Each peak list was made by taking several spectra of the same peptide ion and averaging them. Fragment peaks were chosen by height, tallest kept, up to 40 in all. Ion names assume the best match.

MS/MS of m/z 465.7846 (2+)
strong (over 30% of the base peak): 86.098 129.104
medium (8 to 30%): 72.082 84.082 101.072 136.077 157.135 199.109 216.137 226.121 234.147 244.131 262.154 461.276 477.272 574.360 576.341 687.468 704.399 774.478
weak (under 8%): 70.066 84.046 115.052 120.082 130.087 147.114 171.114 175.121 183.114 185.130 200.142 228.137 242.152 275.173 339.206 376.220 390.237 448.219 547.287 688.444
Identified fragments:
ion	m/z
y1	147.114
y3	275.173
y4	376.220
y5	477.272
y6	576.341
y7	704.399
y1-18	129.104
y1-17	130.087
y2-18	200.142
V immonium	72.082
Q-17 immonium	84.046
K-17 immonium	84.082
L/I immonium	86.098
Q immonium	101.072
Candidates:
* A[Trimethyl]IQVTTGAK (prob. 99%)
Modifications: trimethylation on A1
Calculated mass: 929.5546 Da
Bonds covered: 6 of 8
From protein: Large ribosomal subunit protein uL3 (rplC, P60438)
Organism: Escherichia coli
Order not shown by the fragments: A1-I2, G7-A8

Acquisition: Sample from Escherichia coli. Fragmented using HCD.